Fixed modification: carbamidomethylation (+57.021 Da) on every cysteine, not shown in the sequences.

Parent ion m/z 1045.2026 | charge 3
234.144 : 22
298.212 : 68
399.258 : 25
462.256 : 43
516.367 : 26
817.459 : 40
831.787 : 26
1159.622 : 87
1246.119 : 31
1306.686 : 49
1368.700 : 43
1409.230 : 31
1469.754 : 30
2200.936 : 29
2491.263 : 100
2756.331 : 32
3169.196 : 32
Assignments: y21 (2491.263); y10 (1159.622); b3 (298.212); y11 (1306.686); y4 (462.256); y7 (817.459); y21++ (1246.119); y12 (1469.754); b4 (399.258); y2 (234.144)
Call: ALLTEDPEVERDPAKYFDQVIEIDLSK
Match confidence: 0.90
Modifications: none
Precursor mass error: -0.2 ppm
Share of listed intensity explained: 69%
Organism: Nitrososphaera viennensis
Neutral mass: 3132.586 Da
Order not fixed by the main ion series: A1-L3, E5-D6, P7-K15, D18-V20, I21-I23, D24-L25, S26-K27

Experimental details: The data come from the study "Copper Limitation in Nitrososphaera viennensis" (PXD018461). The sample under study is from Nitrososphaera viennensis EN76. Sample details: strain: EN76; material: cells; treatment: copper limitation (TETA chelator); time: 13 days; extract: TRIzol protein extract. The digesting enzyme was trypsin. What were the spectra measured on? Q Exactive Plus. The software merged each recognised isotope cluster into one peak at charge 1.